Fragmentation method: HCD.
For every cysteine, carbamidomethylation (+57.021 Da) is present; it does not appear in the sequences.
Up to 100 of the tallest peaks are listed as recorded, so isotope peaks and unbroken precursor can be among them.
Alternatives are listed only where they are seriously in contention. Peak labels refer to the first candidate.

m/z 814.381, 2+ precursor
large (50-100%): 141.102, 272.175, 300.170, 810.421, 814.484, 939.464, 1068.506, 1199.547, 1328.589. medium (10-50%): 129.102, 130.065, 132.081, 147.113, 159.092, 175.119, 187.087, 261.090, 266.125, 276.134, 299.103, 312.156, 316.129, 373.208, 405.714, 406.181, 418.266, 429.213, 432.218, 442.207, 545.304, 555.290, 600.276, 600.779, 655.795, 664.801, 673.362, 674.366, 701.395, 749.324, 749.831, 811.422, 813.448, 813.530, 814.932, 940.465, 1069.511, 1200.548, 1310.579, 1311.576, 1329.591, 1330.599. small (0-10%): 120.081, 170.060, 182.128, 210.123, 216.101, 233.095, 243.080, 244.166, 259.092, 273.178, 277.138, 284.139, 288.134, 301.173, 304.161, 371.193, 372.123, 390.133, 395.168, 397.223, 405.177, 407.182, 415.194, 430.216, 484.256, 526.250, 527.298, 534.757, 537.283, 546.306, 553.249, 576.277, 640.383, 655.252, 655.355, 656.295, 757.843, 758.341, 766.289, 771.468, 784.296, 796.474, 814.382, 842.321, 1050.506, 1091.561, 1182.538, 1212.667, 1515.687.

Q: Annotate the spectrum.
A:
- y1, 175.119
- y2, 304.161
- y3, 432.218
- y4, 545.304
- y5, 673.362
- y6, 810.421
- y6++, 405.714
- y7, 939.464
- y8, 1068.506
- y8++, 534.757
- y9, 1199.547
- y9++, 600.276
- y10, 1328.589
- y10++, 664.801
- y11++, 757.843
- b2, 300.170
- b3, 429.213
- y3-NH3, 415.194
- y4-H2O, 527.298
- y5-H2O, 655.355
- y10-H2O, 1310.579
- y10-H2O++, 655.795
- y11-NH3++, 749.324
- a2, 272.175
- prec++, 814.382
- internal EM-CO, 233.095
- internal EM-H2O, 243.080
- internal EE, 259.092
- internal EM, 261.090
- internal HQ, 266.125
- internal WE-CO, 288.134
- internal WE, 316.129
- internal LQE, 371.193
- internal EME-H2O, 372.123
- internal EME, 390.133
- internal EHQ, 395.168
- imm(W), 159.092
- a2 M+1, 273.178
- b2 M+1, 301.173
- b3 M+1, 430.216
- y4 M+1, 546.306
- y9++ M+1, 600.779
- y10-H2O++ M+1, 656.295
- y5 M+1, 674.366
- y11-NH3++ M+1, 749.831
- y11++ M+1, 758.341
- y6 M+1, 811.422
- y7 M+1, 940.465
- y8 M+1, 1069.511
- y9 M+1, 1200.548
- y10-H2O M+1, 1311.576
- y10 M+1, 1329.591
- y10 M+2, 1330.599

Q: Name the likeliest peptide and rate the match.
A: LWEMEEHQLQER, probability 0.99

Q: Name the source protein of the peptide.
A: Serine/threonine-protein kinase 10 (STK10, O94804), residues 743 to 754.